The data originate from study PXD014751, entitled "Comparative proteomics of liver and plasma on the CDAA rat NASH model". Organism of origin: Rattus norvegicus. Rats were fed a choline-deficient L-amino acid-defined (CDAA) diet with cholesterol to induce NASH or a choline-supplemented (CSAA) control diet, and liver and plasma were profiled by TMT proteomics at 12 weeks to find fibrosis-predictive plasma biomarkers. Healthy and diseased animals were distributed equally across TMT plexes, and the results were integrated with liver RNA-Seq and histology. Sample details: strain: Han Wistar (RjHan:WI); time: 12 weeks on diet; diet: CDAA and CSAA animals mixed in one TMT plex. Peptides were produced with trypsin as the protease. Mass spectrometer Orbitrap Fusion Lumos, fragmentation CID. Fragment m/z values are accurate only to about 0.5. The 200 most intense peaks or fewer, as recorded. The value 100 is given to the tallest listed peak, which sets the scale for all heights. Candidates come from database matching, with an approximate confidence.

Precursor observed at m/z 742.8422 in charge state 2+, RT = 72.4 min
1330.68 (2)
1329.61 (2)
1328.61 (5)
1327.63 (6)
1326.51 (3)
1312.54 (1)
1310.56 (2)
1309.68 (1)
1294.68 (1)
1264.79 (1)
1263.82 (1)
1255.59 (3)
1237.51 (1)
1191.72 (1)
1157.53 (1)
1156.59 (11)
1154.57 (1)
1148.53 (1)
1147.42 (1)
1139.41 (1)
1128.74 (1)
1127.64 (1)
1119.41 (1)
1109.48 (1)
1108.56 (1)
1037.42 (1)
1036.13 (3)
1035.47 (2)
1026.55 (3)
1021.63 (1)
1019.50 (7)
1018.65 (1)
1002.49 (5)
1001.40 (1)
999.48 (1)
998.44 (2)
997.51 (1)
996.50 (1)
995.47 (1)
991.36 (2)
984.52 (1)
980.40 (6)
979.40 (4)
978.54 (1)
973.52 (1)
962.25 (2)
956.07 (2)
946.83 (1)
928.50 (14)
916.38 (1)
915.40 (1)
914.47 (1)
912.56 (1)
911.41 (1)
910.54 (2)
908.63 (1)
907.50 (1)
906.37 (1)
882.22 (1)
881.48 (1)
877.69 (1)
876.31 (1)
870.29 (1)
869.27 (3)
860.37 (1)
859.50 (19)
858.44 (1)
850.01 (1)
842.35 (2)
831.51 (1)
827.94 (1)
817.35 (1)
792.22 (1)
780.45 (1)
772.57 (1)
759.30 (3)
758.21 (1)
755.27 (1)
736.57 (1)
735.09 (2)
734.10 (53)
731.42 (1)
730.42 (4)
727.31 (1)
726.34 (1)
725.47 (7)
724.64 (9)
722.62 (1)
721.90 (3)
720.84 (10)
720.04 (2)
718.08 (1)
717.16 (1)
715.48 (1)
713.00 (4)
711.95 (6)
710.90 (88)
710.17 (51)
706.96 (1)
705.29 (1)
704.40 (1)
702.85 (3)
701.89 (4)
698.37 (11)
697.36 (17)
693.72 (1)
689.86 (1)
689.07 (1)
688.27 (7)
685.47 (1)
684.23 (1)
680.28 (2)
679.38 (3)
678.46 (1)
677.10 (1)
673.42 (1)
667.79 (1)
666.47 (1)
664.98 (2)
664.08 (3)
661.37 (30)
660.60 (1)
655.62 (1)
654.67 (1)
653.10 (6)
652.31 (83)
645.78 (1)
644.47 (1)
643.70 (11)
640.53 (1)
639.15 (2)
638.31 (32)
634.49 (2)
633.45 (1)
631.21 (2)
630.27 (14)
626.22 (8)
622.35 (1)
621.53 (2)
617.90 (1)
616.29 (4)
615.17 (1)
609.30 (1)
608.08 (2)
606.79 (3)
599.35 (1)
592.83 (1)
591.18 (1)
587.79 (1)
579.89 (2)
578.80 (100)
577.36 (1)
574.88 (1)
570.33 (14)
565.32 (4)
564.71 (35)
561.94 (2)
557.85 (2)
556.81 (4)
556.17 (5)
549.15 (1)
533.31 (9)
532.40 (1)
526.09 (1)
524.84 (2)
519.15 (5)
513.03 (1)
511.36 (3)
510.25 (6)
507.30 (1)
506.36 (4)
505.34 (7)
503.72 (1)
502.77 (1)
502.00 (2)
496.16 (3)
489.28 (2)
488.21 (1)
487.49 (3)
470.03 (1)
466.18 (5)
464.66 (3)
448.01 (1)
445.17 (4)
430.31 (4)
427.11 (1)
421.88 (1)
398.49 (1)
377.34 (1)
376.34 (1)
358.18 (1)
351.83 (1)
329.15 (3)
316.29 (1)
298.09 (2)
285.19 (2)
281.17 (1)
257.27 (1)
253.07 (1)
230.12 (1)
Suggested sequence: [+229.1629]-TRENEC[+57.0215]HFY (confident, 99%)
Mods: a TMT 6/10/11-plex tag on the N-terminus and carbamidomethylation on C6; Molecular formula: C61[13C]4H94N17[15N]O20S; Monoisotopic mass: 1483.6717 Da; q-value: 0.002; Precursor neutral mass: 1483.670 Da; Termini: one end was not made by the enzyme
Labelled peaks:
- 329.15: y2
- 466.18: y3
- 487.49: b2
- 578.80: b7++
- 616.29: b3
- 626.22: y4
- 652.31: b8++
- 730.42: b4
- 731.42: b4 iso1
- 734.10: p-H2O++
- 859.50: b5
- 860.37: b5 iso1
- 869.27: y6
- 870.29: y6 iso1
- 980.40: y7-H2O
- 998.44: y7
- 999.48: y7 iso1
- 1002.49: b6-NH3
- 1019.50: b6
- 1156.59: b7
- 1157.53: b7 iso1